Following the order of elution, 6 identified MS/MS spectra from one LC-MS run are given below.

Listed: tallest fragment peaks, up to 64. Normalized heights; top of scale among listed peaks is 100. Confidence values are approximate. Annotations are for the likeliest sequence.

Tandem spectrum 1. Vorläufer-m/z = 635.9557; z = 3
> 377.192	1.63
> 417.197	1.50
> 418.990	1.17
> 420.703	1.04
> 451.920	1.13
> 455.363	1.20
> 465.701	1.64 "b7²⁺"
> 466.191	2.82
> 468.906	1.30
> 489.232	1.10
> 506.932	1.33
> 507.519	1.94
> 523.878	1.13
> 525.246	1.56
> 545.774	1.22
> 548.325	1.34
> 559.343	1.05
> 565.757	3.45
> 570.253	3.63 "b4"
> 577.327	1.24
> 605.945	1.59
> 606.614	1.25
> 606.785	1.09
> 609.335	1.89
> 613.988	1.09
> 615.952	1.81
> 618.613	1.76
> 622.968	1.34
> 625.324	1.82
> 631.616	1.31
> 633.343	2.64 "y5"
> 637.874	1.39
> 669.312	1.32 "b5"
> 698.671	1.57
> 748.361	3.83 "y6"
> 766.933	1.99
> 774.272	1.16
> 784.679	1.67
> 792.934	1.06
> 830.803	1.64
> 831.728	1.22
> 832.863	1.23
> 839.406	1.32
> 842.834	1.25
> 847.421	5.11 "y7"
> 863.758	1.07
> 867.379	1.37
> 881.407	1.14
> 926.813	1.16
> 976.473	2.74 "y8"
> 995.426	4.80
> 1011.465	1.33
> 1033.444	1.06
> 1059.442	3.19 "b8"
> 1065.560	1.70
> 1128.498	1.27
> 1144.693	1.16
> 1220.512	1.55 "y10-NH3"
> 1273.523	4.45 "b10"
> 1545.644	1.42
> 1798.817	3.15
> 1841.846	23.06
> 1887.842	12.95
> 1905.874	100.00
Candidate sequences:
- M(+15.99)REHVM(+15.99)NEVDTNKDR (prob. 90%)
Modifications: oxidation on M1 and oxidation on M6 | Chemical formula: C74H124N26O29S2 | Theoretical neutral mass: 1904.8469 Da | Bond coverage: 6 of 14 | Organism: Homo sapiens | Order not shown by the fragments: M1-H4, M6-N7, T11-R15

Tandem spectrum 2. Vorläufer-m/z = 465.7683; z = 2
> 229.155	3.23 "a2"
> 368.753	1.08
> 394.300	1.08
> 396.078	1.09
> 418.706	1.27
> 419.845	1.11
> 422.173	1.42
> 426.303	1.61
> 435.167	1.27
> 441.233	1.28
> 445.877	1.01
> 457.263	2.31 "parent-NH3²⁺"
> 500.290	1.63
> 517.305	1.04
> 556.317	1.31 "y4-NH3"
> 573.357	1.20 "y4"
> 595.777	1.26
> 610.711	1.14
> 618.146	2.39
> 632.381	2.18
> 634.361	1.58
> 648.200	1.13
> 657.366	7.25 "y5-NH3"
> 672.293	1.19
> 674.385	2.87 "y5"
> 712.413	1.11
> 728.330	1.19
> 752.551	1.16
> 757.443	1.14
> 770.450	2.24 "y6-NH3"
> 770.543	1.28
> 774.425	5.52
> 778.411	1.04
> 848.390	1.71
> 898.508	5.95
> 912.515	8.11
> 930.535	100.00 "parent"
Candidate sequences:
- (+42.01)-TLTERLR (prob. 90%)
Modifications: acetylation on the N-terminus | Chemical formula: C39H71N13O13 | Theoretical neutral mass: 929.5294 Da | Bond coverage: 2 of 6 | Organism: Homo sapiens | Order not shown by the fragments: T1-L2, E4-R7

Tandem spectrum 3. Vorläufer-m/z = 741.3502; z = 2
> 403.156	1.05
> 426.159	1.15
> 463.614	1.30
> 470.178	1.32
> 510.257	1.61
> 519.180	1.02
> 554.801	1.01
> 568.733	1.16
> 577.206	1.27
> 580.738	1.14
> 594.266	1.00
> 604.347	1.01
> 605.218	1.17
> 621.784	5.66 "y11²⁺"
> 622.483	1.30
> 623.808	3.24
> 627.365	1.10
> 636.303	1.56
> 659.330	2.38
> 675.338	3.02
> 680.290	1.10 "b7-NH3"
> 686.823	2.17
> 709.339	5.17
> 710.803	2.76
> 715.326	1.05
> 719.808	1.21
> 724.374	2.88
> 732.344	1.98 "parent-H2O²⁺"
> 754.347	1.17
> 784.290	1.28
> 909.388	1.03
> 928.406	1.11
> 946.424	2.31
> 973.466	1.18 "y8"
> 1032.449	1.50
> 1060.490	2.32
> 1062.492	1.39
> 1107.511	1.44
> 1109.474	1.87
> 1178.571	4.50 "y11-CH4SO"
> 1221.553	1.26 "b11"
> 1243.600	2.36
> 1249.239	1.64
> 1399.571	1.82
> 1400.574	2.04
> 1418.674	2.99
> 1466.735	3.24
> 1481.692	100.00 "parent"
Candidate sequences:
- (-17.03)-QKPGDSTM(+15.99)TYLNK (prob. 90%)
Modifications: cyclisation to pyroglutamate on the N-terminus and oxidation on M8 | Chemical formula: C63H100N16O23S | Theoretical neutral mass: 1480.6868 Da | Bond coverage: 3 of 12 | Organism: Homo sapiens | Order not shown by the fragments: Q1-K2, P3-D5, S6-L11, N12-K13

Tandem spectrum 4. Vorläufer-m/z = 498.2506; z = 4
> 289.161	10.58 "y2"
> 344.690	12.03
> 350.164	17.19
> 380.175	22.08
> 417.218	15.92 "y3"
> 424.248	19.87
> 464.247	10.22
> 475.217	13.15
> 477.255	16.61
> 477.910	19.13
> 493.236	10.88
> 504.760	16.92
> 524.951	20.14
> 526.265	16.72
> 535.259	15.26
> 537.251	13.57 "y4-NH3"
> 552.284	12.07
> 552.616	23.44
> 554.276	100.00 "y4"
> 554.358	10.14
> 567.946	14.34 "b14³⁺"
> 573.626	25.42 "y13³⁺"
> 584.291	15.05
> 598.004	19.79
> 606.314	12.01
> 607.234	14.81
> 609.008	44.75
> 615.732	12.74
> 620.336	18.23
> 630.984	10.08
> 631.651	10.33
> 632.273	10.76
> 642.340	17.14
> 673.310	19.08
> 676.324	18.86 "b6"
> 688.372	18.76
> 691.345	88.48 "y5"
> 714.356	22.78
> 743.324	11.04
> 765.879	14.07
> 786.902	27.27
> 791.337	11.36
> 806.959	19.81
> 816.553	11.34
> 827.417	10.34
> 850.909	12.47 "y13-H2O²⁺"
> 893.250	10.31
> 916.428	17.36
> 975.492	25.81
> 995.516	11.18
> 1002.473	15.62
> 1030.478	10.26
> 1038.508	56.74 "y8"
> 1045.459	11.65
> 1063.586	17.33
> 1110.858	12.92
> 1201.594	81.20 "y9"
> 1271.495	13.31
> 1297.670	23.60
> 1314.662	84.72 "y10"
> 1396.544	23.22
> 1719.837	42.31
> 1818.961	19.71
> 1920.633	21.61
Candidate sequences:
- TAVM(+15.99)KELYSFLHHQNR (prob. 99%)
Modifications: oxidation on M4 | Chemical formula: C88H136N26O25S | Theoretical neutral mass: 1988.9891 Da | Bond coverage: 8 of 15 | Organism: Homo sapiens | Order not shown by the fragments: T1-V3, M4-E6, S9-L11, N15-R16

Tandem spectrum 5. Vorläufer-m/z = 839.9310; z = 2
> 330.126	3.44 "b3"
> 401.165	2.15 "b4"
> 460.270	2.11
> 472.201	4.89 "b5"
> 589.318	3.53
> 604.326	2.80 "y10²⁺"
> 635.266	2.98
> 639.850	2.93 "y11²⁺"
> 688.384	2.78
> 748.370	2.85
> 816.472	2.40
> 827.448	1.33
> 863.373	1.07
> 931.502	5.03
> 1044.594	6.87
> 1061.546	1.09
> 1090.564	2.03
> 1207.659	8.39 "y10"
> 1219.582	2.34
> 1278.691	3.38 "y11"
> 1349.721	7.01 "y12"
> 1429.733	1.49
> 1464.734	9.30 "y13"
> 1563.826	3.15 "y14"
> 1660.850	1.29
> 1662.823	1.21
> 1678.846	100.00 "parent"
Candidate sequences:
- DVDAAFMNKVELQAK (prob. 90%)
Modifications: none | Chemical formula: C73H119N19O24S | Theoretical neutral mass: 1677.8396 Da | Bond coverage: 5 of 14 | Organism: Homo sapiens | Order not shown by the fragments: F6-K15

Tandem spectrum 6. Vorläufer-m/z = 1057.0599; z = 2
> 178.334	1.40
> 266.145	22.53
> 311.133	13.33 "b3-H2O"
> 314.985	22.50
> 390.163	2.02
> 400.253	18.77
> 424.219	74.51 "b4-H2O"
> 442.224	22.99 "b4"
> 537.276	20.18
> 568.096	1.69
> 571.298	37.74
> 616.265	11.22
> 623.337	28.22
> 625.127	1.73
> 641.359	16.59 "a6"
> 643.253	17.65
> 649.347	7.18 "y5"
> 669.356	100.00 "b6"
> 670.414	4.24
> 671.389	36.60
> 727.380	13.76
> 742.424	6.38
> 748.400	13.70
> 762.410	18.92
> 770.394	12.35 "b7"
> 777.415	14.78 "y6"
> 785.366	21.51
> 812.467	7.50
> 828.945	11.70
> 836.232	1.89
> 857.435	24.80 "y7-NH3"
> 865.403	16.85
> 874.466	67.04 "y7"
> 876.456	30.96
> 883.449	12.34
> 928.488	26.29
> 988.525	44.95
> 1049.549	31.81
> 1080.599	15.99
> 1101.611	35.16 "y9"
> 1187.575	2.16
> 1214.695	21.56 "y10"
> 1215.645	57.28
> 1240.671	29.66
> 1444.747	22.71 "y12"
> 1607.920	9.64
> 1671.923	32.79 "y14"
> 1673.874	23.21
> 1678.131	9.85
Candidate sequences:
- (+42.01)-AQSINITELNLPQLEM(+15.99)LK (prob. 90%)
Modifications: acetylation on the N-terminus and oxidation on M16 | Chemical formula: C92H157N23O31S | Theoretical neutral mass: 2112.1137 Da | Bond coverage: 8 of 17 | Organism: Homo sapiens | Order not shown by the fragments: A1-I4, N5-I6, N10-L11, L14-K18

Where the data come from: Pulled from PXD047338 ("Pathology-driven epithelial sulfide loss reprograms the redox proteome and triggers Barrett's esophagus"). The biological source of the sample is Homo sapiens. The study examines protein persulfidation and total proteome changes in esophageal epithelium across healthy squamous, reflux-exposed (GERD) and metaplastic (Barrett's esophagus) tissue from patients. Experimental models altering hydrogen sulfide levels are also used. Biopsies lysed in HEN buffer with NBF-Cl; persulfidated proteins enriched (dimedone-based switch) or total proteome after methanol/chloroform precipitation; trypsin digestion, HLB desalting; nanoLC C18 gradient, timsTOF Pro 2 PASEF DDA; PEAKS Online. Conditions of this sample: material: esophageal biopsy. The digesting enzyme was trypsin. Which instrument? timsTOF Pro 2.